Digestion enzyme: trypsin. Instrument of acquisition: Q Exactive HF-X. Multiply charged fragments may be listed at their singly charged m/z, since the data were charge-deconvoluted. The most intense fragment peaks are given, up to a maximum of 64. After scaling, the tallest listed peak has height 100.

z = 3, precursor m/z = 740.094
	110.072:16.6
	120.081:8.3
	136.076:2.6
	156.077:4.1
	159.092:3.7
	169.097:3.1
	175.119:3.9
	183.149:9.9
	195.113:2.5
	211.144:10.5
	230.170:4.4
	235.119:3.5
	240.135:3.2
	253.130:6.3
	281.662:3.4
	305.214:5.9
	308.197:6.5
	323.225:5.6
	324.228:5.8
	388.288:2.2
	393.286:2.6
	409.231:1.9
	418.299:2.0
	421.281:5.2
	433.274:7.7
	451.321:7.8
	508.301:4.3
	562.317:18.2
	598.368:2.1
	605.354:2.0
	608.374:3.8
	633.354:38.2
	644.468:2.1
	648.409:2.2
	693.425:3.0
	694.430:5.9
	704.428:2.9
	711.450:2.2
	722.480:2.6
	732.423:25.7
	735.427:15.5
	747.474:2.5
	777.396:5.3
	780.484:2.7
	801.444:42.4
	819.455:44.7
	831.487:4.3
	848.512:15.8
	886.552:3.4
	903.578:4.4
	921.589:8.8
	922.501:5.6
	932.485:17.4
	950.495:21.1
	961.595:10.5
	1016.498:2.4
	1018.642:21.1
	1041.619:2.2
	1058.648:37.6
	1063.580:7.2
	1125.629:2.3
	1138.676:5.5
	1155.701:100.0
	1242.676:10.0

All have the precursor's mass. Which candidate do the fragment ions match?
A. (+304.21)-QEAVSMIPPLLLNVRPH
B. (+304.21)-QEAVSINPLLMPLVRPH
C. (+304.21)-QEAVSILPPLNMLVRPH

A

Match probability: 0.99
Ion assignments:
| m/z | ion |
|---|---|
| 110.072 | immonium H |
| 156.077 | y1+ |
| 183.149 | int(IP-CO) |
| 195.113 | int(PP) |
| 211.144 | int(IP) |
| 235.119 | y2-H2O+ |
| 253.130 | y2+ |
| 305.214 | whole tag |
| 308.197 | int(IPP) |
| 324.228 | int(PLL) |
| 409.231 | y3+ |
| 421.281 | int(IPPL) |
| 433.274 | b1+ |
| 508.301 | y4+ |
| 562.317 | b2+ |
| 605.354 | a3+ |
| 633.354 | b3+ |
| 648.409 | int(PPLLLN) |
| 704.428 | a4+ |
| 732.423 | b4+ |
| 735.427 | y6+ |
| 801.444 | b5-H2O+ |
| 819.455 | b5+ |
| 831.487 | y7-NH3+ |
| 848.512 | y7+ |
| 922.501 | a6+ |
| 932.485 | b6-H2O+ |
| 950.495 | b6+ |
| 961.595 | y8+ |
| 1041.619 | y9-NH3+ |
| 1058.648 | y9+ |
| 1063.580 | b7+ |
| 1138.676 | y10-NH3+ |
| 1155.701 | y10+ |